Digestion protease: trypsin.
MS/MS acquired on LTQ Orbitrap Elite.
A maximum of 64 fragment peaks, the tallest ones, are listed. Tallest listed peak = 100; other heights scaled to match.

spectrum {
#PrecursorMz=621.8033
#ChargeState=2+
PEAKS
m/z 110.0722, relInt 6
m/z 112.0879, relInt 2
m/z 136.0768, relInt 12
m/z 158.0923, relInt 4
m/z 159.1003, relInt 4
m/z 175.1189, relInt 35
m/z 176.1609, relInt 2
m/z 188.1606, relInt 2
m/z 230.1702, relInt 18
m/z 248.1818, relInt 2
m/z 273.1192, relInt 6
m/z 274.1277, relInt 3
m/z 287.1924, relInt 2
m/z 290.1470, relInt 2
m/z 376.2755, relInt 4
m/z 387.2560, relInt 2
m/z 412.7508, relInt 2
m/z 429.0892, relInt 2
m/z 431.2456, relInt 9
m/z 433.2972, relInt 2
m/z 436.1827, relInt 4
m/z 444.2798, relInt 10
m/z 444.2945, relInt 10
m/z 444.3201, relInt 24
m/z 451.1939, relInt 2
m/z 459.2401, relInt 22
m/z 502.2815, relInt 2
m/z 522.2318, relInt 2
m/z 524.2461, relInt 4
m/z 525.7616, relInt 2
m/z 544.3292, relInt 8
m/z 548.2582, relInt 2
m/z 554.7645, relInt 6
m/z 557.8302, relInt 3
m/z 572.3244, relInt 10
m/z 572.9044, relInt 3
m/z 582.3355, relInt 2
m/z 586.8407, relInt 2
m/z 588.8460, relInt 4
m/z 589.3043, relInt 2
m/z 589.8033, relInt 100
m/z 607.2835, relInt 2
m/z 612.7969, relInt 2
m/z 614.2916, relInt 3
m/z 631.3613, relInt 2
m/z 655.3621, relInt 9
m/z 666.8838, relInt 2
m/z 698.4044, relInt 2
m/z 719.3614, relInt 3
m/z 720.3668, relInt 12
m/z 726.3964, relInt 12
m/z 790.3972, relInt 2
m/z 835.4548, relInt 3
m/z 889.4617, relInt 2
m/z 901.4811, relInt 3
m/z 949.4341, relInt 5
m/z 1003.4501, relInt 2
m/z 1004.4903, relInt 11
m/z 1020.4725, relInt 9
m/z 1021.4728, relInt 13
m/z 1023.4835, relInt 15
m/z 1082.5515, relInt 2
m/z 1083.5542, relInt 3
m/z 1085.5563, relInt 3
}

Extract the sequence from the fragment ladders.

Precursor at m/z 621.8033 and 2+, hence neutral mass 1241.592 Da.

y ions: C-terminus first, starting mass water plus a proton (19.018):
y1 175.1189: +156.1011 = R
y2 290.1470: +115.0281 = D
y4 524.2461: +234.0991 = tentatively A + Y, or F + S, or H + P, order unknown
From the final y ion to the full peptide (MH+): 718.35 = a gap of unknown composition

With a proton (1.007) as the starting point, the b ladder from the N-terminus reads:
b1 287.1924: +286.1851 = G with the terminal +229.16
b3 459.2401: +172.0477 = tentatively D + G, order unknown
b4 572.3244: +113.0843 = L/I
b5 719.3614: +147.0370 = M(+15.99)
b6 790.3972: +71.0358 = A
Subtract the last b ion from the whole peptide (MH+, less water): 434.19 = a gap of unknown composition

Joining the ladders at b 790.3972 and y 290.1470: 163.06 = Y

Result: (+229.16)-G<172.0477>LM(+15.99)AYDR, incomplete where a mass is shown. L stands for leucine or isoleucine, which have the same mass.

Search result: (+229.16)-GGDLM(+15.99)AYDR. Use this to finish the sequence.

GD accounts for the 172.0477 gap (calc. 172.048).
Total: 1241.591 Da calculated, 1241.592 Da from the precursor.

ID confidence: 0.99
Peak assignments: y(1) at 175.1189 | y(2) at 290.1470 | y(4) at 524.2461 | b(1) at 287.1924 | b(3) at 459.2401 | b(4) at 572.3244 | b(5) at 719.3614 | b(6) at 790.3972 | y(1)-NH3 at 158.0923 | y(2)-NH3 at 273.1192 | y(3)-NH3 at 436.1827 | y(5)-CH4SO at 607.2835 | y(6)-CH4SO at 720.3668 | b(5)-CH4SO at 655.3621 | b(6)-CH4SO at 726.3964 | b(7)-CH4SO at 889.4617 | b(8)-CH4SO at 1004.4903 | a(3) at 431.2456 | a(4) at 544.3292 | precursor-CH4SO++ at 589.8033 | precursor-H2O++ at 612.7969 | imm(R-NH3) at 112.0879 | imm(Y) at 136.0768 | intact tag at 230.1702